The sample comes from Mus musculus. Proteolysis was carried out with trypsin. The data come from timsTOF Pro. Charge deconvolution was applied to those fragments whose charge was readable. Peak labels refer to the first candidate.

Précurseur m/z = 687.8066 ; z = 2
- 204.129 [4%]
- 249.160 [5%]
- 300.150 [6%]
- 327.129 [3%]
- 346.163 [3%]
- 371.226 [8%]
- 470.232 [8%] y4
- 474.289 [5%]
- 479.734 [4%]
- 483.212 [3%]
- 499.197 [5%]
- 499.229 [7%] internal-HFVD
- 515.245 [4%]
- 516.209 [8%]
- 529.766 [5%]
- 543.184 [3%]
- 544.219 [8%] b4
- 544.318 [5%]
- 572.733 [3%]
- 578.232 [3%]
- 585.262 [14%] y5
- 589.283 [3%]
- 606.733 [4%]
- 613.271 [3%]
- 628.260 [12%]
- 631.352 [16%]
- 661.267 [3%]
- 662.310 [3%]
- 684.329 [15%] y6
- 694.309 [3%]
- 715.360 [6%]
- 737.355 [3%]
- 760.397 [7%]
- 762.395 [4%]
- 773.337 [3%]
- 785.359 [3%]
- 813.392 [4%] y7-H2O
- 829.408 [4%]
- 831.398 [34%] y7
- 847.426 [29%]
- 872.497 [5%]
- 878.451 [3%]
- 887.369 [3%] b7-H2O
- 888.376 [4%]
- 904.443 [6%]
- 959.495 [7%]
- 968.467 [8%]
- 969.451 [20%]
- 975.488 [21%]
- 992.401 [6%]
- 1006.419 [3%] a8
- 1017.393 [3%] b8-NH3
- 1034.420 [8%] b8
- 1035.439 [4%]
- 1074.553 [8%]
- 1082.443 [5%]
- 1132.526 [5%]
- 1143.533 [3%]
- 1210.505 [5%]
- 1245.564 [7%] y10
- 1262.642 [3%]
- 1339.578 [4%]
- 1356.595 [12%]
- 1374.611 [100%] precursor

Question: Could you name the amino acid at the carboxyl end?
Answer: K (lysine).

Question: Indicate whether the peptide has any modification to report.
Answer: No, none.

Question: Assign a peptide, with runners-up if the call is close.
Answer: ENYHFVDEHGK - almost certain, 99%

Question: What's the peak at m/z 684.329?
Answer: m/z 684.329 represents y6, namely the last 6 residues (VDEHGK), charge 1+.